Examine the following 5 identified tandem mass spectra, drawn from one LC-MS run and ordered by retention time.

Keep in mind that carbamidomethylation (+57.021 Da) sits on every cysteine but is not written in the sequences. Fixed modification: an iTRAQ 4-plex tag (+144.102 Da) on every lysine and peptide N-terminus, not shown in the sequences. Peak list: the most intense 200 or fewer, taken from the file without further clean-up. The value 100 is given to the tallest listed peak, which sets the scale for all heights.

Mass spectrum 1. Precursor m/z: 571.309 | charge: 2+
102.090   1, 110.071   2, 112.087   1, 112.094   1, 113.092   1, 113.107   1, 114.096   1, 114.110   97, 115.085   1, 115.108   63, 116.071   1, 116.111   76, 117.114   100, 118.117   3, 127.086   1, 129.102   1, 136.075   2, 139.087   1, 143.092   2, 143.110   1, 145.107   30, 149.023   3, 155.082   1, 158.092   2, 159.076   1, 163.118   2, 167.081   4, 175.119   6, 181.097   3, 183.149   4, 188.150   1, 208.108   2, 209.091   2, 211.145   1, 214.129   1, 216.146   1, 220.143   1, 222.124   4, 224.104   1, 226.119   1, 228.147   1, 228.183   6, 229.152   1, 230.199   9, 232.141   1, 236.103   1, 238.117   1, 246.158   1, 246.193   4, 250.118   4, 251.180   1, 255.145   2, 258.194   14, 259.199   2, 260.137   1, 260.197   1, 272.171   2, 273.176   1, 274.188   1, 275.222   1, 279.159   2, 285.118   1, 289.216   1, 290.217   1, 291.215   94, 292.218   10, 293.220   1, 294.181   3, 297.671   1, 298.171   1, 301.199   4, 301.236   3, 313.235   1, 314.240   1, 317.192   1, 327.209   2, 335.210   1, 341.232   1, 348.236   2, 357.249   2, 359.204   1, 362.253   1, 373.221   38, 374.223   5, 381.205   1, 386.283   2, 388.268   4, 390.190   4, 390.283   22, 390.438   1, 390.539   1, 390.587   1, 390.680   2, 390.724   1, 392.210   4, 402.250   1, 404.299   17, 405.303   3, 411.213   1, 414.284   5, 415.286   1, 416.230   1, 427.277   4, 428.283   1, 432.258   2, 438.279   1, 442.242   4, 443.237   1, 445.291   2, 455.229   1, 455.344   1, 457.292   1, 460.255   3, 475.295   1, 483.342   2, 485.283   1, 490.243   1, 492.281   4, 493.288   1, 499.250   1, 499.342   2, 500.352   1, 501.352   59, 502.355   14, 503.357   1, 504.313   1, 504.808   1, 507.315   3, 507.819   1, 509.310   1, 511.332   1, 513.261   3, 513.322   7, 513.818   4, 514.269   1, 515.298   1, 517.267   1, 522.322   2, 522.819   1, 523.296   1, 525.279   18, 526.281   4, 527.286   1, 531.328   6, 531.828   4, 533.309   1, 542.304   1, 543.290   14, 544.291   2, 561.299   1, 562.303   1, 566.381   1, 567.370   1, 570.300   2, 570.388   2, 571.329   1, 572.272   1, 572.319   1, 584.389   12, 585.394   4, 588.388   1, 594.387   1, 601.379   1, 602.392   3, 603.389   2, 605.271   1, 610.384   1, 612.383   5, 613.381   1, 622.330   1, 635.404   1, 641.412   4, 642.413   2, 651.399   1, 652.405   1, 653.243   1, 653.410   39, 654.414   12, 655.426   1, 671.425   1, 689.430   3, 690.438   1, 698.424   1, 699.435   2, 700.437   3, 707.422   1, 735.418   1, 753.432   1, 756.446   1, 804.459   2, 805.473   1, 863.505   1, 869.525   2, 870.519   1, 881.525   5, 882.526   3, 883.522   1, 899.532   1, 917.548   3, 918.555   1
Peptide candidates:
#1 LDST(+79.97)PLK [fairly high, 95%]
Precursor neutral mass: 1140.603 Da
Ions assigned: 114.110 = reporter | 115.108 = reporter | 116.111 = reporter | 117.114 = reporter | 118.117 = reporter isotope | 183.149 = int PL-CO | 211.145 = int PL | 230.199 = a1 | 258.194 = b1 | 259.199 = b1 isotope | 274.188 = y1-NH3 | 291.215 = y1 | 292.218 = y1 isotope | 293.220 = y1 2nd isotope | 373.221 = b2 | 374.223 = b2 isotope | 404.299 = y2 | 405.303 = y2 isotope | 432.258 = a3 | 442.242 = b3-H2O | 460.255 = b3 | 483.342 = y3-H2O | 501.352 = y3 | 502.355 = y3 isotope | 503.357 = y3 2nd isotope | 522.322 = prec-H3PO4++ | 522.819 = prec-H3PO4++ isotope | 543.290 = b4-H3PO4 | 544.291 = b4-H3PO4 isotope | 584.389 = y4-H3PO4 | 585.394 = y4-H3PO4 isotope | 671.425 = y5-H3PO4 | 753.432 = b6-H3PO4

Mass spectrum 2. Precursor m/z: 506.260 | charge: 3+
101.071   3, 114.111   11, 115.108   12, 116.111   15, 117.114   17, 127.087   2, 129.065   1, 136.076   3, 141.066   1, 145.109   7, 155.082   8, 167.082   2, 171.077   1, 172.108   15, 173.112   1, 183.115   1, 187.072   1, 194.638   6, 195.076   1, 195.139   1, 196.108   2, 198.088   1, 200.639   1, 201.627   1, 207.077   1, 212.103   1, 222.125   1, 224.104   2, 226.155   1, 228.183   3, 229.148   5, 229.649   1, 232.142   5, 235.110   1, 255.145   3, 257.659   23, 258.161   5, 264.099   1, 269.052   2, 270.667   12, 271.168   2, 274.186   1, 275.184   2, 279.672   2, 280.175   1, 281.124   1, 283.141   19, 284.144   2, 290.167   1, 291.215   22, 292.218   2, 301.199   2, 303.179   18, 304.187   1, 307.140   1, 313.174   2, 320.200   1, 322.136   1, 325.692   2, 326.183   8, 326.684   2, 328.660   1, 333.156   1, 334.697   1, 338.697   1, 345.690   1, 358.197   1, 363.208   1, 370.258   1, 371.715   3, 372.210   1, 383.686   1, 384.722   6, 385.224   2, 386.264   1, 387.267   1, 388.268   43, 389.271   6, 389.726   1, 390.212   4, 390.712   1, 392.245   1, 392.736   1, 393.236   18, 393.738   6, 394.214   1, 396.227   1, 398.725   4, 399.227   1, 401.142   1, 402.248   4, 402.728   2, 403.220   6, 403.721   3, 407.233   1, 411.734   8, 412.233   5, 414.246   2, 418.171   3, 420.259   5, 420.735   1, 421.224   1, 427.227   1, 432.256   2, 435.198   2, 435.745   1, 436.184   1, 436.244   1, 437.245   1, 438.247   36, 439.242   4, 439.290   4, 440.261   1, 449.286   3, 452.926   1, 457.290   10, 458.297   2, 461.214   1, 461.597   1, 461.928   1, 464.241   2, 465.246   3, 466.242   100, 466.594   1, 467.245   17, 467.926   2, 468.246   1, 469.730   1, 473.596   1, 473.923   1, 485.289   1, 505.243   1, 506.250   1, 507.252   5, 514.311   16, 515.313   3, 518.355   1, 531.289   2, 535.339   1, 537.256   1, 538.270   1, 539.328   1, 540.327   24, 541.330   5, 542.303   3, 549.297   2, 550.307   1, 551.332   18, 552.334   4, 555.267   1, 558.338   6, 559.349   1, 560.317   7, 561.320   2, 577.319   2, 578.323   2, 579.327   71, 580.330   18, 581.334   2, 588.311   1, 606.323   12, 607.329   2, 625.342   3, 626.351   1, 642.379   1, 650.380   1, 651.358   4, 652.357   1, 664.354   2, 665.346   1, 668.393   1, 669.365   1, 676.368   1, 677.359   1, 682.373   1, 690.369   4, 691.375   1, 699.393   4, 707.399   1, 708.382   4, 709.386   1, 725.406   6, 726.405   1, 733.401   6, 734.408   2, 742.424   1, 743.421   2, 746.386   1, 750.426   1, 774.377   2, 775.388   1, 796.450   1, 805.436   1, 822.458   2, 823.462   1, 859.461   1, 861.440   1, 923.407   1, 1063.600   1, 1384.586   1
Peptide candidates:
#1 SAYLPGQTS(+79.97)PK [high, 99%]
Precursor neutral mass: 1515.758 Da
Ions assigned: 101.071 = Imm-Q | 114.111 = reporter | 115.108 = reporter | 116.111 = reporter | 117.114 = reporter | 127.087 = int PG-CO | 136.076 = Imm-Y | 145.109 = cleaved tag | 155.082 = int PG | 194.638 = y2++ | 195.139 = y2++ isotope | 229.148 = y3-H3PO4++ | 229.649 = y3-H3PO4++ isotope | 232.142 = b1 | 235.110 = int AY | 269.052 = int TS(+79.97) | 274.186 = y1-NH3 | 275.184 = a2 | 279.672 = y4-H3PO4++ | 280.175 = y4-H3PO4++ isotope | 283.141 = int PGQ | 284.144 = int PGQ isotope | 291.215 = y1 | 292.218 = y1 isotope | 303.179 = b2 | 328.660 = y4++ | 370.258 = y2-H2O | 372.210 = y6-H3PO4++ | 383.686 = y5-H2O++ | 388.268 = y2 | 389.271 = y2 isotope | 396.227 = int LPGQ | 420.735 = y7-H3PO4++ | 438.247 = a3 | 457.290 = y3-H3PO4 | 458.297 = y3-H3PO4 isotope | 461.214 = y7-NH3++ | 466.242 = b3 | 467.245 = b3 isotope | 468.246 = b3 2nd isotope | 469.730 = y7++ | 537.256 = y3-H2O | 551.332 = a4 | 552.334 = a4 isotope | 555.267 = y3 | 558.338 = y4-H3PO4 | 579.327 = b4 | 580.330 = b4 isotope | 581.334 = b4 2nd isotope | 733.401 = b6 | 734.408 = b6 isotope | 743.421 = y6-H3PO4

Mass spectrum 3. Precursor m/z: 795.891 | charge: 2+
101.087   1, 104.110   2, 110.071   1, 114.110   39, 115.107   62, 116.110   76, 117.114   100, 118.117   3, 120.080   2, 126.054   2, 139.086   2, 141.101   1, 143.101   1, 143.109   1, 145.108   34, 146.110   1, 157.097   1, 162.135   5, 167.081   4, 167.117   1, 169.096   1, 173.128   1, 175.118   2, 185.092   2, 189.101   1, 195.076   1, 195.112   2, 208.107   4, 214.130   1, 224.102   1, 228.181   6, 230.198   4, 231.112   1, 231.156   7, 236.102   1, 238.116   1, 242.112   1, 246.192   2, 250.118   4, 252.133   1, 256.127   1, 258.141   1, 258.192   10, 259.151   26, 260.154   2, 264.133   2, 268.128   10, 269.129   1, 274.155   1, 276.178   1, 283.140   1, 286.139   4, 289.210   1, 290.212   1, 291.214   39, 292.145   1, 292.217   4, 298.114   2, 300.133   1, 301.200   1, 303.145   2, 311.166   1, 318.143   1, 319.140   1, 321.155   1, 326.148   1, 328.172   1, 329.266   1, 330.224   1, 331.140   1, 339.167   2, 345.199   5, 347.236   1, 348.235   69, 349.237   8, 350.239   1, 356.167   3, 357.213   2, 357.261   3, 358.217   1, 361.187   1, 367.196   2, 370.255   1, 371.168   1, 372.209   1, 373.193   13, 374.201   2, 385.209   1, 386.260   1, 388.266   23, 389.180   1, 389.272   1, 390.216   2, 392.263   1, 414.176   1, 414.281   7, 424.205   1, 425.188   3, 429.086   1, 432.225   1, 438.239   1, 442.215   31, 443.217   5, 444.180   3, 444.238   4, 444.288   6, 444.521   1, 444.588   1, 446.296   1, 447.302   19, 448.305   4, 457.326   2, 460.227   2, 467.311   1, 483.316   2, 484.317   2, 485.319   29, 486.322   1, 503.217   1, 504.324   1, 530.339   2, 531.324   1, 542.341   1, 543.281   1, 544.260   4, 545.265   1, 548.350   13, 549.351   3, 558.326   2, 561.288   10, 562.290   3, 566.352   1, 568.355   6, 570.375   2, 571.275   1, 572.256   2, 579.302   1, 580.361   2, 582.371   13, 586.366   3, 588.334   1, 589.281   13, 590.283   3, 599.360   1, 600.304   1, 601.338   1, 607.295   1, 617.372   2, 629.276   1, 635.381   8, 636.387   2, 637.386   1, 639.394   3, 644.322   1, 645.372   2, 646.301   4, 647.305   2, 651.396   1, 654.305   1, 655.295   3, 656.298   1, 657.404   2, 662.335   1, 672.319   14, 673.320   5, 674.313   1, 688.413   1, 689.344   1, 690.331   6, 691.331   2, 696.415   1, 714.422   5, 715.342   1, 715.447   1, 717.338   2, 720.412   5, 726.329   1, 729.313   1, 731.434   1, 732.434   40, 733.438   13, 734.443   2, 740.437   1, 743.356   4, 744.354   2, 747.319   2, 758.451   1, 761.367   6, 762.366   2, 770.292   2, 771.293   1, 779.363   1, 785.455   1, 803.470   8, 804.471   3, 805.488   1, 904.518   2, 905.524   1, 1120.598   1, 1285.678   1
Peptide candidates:
#1 NNS(+79.97)FTAPSTVGK [fairly high, 85%]
#2 NNSFT(+79.97)APSTVGK [very low, 15%]
The peaks do not settle the modification site.
Precursor neutral mass: 1589.767 Da
Ions assigned (best match): 114.110 = reporter | 115.107 = reporter | 116.110 = reporter | 117.114 = reporter | 118.117 = reporter isotope | 120.080 = Imm-F | 141.101 = int AP-CO | 145.108 = cleaved tag | 146.110 = cleaved tag isotope | 157.097 = int VG | 167.081 = int PS-H2O | 169.096 = int AP | 185.092 = int PS | 231.156 = a1 | 238.116 = int APS-H2O | 256.127 = int APS | 258.141 = int TVG | 259.151 = b1 | 260.154 = b1 isotope | 268.128 = int PST-H2O | 269.129 = int PST-H2O isotope | 286.139 = int PST | 291.214 = y1 | 292.217 = y1 isotope | 330.224 = y2-H2O | 345.199 = a2 | 348.235 = y2 | 349.237 = y2 isotope | 350.239 = y2 2nd isotope | 356.167 = b2-NH3 | 373.193 = b2 | 385.209 = int PSTV | 442.215 = b3-H3PO4 | 443.217 = b3-H3PO4 isotope | 447.302 = y3 | 448.305 = y3 isotope | 530.339 = y4-H2O | 531.324 = y4-NH3 | 548.350 = y4 | 549.351 = y4 isotope | 589.281 = b4-H3PO4 | 590.283 = b4-H3PO4 isotope | 617.372 = y5-H2O | 635.381 = y5 | 636.387 = y5 isotope | 637.386 = y5 2nd isotope | 690.331 = b5-H3PO4 | 691.331 = b5-H3PO4 isotope | 714.422 = y6-H2O | 732.434 = y6 | 733.438 = y6 isotope | 734.443 = y6 2nd isotope | 761.367 = b6-H3PO4 | 762.366 = b6-H3PO4 isotope | 770.292 = b5-H2O | 771.293 = b5-H2O isotope | 785.455 = y7-H2O | 803.470 = y7 | 804.471 = y7 isotope | 904.518 = y8 | 905.524 = y8 isotope | 1120.598 = y10-H3PO4

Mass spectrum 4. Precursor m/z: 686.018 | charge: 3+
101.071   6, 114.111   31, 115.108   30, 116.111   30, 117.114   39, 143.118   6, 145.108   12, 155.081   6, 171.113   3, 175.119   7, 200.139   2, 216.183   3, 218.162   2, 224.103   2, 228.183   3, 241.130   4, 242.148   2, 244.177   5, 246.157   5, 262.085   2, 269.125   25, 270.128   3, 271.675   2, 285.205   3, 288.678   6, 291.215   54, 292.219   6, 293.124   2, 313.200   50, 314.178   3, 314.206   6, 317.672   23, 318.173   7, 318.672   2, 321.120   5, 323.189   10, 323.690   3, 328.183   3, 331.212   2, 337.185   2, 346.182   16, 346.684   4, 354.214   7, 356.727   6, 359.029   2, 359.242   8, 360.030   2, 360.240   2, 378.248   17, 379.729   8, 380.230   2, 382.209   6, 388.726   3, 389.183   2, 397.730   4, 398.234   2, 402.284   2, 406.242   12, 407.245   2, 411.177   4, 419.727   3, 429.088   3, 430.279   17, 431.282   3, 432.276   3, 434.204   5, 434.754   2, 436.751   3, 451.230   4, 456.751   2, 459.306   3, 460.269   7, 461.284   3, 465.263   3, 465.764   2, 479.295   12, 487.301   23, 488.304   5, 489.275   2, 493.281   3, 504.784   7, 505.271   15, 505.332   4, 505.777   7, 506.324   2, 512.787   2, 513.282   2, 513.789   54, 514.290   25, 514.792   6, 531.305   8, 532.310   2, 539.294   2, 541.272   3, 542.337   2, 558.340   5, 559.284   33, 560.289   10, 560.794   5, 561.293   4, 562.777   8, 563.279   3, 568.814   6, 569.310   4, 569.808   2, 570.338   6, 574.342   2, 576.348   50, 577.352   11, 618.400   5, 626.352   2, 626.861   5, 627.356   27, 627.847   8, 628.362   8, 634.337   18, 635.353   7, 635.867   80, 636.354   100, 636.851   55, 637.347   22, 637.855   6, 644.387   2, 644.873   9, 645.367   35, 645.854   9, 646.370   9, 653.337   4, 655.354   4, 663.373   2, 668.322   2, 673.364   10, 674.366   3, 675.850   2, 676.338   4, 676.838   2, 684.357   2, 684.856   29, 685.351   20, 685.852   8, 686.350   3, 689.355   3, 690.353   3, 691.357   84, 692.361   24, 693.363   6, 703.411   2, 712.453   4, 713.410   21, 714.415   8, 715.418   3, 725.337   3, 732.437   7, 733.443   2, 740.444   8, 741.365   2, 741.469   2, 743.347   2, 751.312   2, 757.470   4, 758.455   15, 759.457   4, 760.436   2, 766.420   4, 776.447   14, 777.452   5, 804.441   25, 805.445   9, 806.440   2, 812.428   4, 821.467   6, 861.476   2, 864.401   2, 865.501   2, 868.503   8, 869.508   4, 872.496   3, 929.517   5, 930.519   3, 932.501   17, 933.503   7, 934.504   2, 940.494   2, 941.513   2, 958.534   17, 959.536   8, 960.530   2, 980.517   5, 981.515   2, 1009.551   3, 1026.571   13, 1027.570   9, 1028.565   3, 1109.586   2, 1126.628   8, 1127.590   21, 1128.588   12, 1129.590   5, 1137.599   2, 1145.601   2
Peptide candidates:
#1 TLAGM(+15.99)GLQPGNIS(+79.97)PTSK [high, 99%]
Precursor neutral mass: 2055.032 Da
Ions assigned: 101.071 = Imm-Q | 114.111 = reporter | 115.108 = reporter | 116.111 = reporter | 117.114 = reporter | 143.118 = int GL-CO | 145.108 = cleaved tag | 155.081 = int PG | 171.113 = int GL | 218.162 = a1 | 242.148 = int LQ | 246.157 = b1 | 262.085 = int GM(+15.99)G | 269.125 = int PGN | 270.128 = int PGN isotope | 288.678 = y4++ | 291.215 = y1 | 292.219 = y1 isotope | 323.189 = y5-H3PO4++ | 323.690 = y5-H3PO4++ isotope | 359.242 = b2 | 360.240 = y2-H2O | 378.248 = y2 | 379.729 = y6-H3PO4++ | 380.230 = y6-H3PO4++ isotope | 382.209 = int PGNI | 389.183 = int LAGM(+15.99) | 402.284 = a3 | 430.279 = b3 | 431.282 = b3 isotope | 436.751 = y7-H3PO4++ | 459.306 = a4 | 461.284 = y3-H2O | 465.263 = y8-H3PO4++ | 465.764 = y8-H3PO4++ isotope | 479.295 = y3 | 487.301 = b4 | 488.304 = b4 isotope | 513.789 = y9-H3PO4++ | 514.290 = y9-H3PO4++ isotope | 514.792 = y9-H3PO4++ 2nd isotope | 558.340 = y4-H2O | 562.777 = y9++ | 563.279 = y9++ isotope | 570.338 = b5-CH4SO | 576.348 = y4 | 577.352 = y4 isotope | 627.356 = b6-CH4SO | 628.362 = b6-CH4SO isotope | 634.337 = b5 | 645.367 = y5-H3PO4 | 646.370 = y5-H3PO4 isotope | 691.357 = b6 | 692.361 = b6 isotope | 693.363 = b6 2nd isotope | 725.337 = y5-H2O | 740.444 = b7-CH4SO | 743.347 = y5 | 758.455 = y6-H3PO4 | 759.457 = y6-H3PO4 isotope | 776.447 = a7 | 777.452 = a7 isotope | 804.441 = b7 | 805.445 = b7 isotope | 868.503 = b8-CH4SO | 869.508 = b8-CH4SO isotope | 872.496 = y7-H3PO4 | 929.517 = y8-H3PO4 | 930.519 = y8-H3PO4 isotope | 932.501 = b8 | 933.503 = b8 isotope | 934.504 = b8 2nd isotope | 1026.571 = y9-H3PO4 | 1027.570 = y9-H3PO4 isotope | 1028.565 = y9-H3PO4 2nd isotope

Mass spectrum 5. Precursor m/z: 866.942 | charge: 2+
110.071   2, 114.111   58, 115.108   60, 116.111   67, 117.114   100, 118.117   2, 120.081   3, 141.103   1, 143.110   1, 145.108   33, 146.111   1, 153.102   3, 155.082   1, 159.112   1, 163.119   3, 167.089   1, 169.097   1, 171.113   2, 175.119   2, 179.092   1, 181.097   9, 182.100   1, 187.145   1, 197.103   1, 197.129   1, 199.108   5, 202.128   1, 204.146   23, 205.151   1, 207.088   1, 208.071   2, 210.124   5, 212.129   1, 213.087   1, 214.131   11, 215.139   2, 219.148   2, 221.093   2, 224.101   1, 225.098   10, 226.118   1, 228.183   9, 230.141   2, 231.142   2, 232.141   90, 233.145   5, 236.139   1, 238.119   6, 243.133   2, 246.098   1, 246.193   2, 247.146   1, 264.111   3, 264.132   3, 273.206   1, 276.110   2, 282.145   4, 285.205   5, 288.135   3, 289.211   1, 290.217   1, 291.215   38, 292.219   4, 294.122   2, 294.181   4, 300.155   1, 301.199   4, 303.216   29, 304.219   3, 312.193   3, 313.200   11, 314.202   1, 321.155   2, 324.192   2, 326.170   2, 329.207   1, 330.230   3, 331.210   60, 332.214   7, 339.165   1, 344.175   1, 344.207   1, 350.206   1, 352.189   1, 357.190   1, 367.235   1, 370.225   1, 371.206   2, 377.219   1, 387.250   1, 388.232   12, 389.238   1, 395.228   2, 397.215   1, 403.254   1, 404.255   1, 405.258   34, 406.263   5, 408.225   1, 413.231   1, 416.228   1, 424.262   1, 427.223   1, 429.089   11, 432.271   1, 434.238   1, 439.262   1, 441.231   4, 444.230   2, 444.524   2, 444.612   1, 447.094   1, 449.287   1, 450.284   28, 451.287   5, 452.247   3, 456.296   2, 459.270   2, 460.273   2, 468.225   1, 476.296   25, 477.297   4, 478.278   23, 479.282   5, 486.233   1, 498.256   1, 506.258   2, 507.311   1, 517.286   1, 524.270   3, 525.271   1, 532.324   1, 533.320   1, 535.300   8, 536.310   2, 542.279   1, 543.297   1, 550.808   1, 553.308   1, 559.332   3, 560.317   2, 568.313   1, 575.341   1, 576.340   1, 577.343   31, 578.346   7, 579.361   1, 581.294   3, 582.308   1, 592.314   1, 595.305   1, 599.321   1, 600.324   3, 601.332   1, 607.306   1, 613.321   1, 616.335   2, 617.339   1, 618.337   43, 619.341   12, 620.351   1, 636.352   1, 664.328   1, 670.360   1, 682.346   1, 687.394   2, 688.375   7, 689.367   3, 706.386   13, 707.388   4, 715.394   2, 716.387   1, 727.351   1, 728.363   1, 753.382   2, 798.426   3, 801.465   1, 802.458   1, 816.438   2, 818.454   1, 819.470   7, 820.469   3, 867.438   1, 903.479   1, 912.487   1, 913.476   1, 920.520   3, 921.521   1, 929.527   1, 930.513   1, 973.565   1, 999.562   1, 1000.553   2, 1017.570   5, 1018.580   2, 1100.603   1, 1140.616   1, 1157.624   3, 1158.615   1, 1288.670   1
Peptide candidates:
#1 SVFGT(+79.97)PTLETANK [high, 99%]
Precursor neutral mass: 1731.869 Da
Ions assigned: 114.111 = reporter | 115.108 = reporter | 116.111 = reporter | 117.114 = reporter | 118.117 = reporter isotope | 120.081 = Imm-F | 145.108 = cleaved tag | 146.111 = cleaved tag isotope | 171.113 = int PT-CO | 181.097 = int PT-H2O | 182.100 = int PT-H2O isotope | 187.145 = int TL-CO | 197.129 = int TL-H2O | 199.108 = int PT | 204.146 = a1 | 205.151 = a1 isotope | 215.139 = int TL | 219.148 = int VF-CO | 232.141 = b1 | 233.145 = b1 isotope | 243.133 = int LE | 247.146 = int VF | 273.206 = y1-H2O | 291.215 = y1 | 292.219 = y1 isotope | 294.181 = int PTL-H2O | 303.216 = a2 | 304.219 = a2 isotope | 312.193 = int PTL | 313.200 = b2-H2O | 314.202 = b2-H2O isotope | 331.210 = b2 | 332.214 = b2 isotope | 387.250 = y2-H2O | 388.232 = y2-NH3 | 389.238 = y2-NH3 isotope | 405.258 = y2 | 406.263 = y2 isotope | 441.231 = int PTLE | 450.284 = a3 | 451.287 = a3 isotope | 452.247 = y7-NH3++ | 459.270 = y3-NH3 | 460.273 = y3-NH3 isotope | 476.296 = y3 | 477.297 = y3 isotope | 478.278 = b3 | 479.282 = b3 isotope | 517.286 = b4-H2O | 535.300 = b4 | 542.279 = int PTLET | 550.808 = y9-H3PO4++ | 559.332 = y4-H2O | 560.317 = y4-NH3 | 577.343 = y4 | 578.346 = y4 isotope | 613.321 = int PTLETA | 618.337 = b5-H3PO4 | 619.341 = b5-H3PO4 isotope | 688.375 = y5-H2O | 706.386 = y5 | 707.388 = y5 isotope | 715.394 = b6-H3PO4 | 801.465 = y6-H2O | 816.438 = b7-H3PO4 | 819.470 = y6 | 820.469 = y6 isotope | 920.520 = y7 | 921.521 = y7 isotope | 929.527 = b8-H3PO4 | 999.562 = y8-H2O | 1000.553 = y8-NH3 | 1017.570 = y8 | 1018.580 = y8 isotope | 1100.603 = y9-H3PO4 | 1157.624 = y10-H3PO4

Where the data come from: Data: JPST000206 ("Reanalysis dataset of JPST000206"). Species sampled: Homo sapiens. Experimental condition: strain: HCT116; material: cells; extract: IMAC phosphopeptide enrichment; itraq mix: metastatic clone (116, 117) and non-metastatic parent clone (114, 115). Digestion was done with trypsin. The mass spectrometer was LTQ Orbitrap Velos.